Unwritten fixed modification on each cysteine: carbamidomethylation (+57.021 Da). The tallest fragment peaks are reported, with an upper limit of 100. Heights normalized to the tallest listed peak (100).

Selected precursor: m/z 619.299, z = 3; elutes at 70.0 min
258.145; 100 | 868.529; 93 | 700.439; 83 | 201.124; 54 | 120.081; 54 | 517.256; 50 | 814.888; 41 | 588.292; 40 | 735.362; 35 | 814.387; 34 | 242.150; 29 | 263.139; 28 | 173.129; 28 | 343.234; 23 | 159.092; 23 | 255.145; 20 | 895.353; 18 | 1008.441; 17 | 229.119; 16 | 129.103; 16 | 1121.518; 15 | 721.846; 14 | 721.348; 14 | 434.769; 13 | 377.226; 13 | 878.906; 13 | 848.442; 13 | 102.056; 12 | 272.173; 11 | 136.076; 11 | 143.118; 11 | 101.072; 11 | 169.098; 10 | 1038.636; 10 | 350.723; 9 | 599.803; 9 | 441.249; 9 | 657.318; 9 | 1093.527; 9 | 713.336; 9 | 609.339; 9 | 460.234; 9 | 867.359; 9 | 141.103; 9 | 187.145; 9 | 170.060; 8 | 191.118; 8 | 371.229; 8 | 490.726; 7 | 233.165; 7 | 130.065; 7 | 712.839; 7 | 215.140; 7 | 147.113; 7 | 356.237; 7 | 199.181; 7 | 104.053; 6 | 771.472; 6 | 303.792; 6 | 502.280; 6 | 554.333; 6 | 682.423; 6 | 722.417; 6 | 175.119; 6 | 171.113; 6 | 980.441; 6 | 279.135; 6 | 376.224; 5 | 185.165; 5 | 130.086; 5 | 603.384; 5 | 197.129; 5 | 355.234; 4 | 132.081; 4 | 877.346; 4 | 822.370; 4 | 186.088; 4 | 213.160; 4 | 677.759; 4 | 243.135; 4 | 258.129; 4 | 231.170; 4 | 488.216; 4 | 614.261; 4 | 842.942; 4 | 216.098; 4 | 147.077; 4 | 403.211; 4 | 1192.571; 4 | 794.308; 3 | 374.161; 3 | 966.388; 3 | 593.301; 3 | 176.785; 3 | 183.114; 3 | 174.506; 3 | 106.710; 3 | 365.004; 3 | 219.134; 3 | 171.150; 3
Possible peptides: {"VEWQDNTILFAGGMPR + a sodium ion in place of a proton (+21.982 Da) (site open)": "highly likely"}
Protein: Lethal(2) giant larvae protein homolog 1-like isoform X1 (LOC116296285, A0A6P8I5D4); Protein positions: 283-298
Peak labels: 175.12 y1, 272.17 y2, 403.21 y3, 460.23 y4, 517.26 y5, 588.29 y6, 735.36 y7, 848.44 y8, 657.32 y12++, 721.35 y13++, 814.39 y14++, 878.91 y15++, 229.12 b2, 794.31 b6, 895.35 b7, 1008.44 b8, 1121.52 b9, 255.15 y2-NH3, 712.84 y13-NH3++, 877.35 b7-H2O, 201.12 a2, 867.36 a7, 980.44 a8, 1093.53 a9, 186.09 internal-AGG, 101.07 immonium Q, 102.06 immonium E, 104.05 immonium M, 120.08 immonium F, 159.09 immonium W, 713.34 y13-NH3++ isotope, 721.85 y13++ isotope, 814.89 y14++ isotope

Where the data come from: organism=Actinia fragacea. Experimental condition: extract: SDT buffer protein extract, trypsin digest. Digestion protease: trypsin. Fragmentation was carried out by HCD, with Q Exactive HF as the instrument.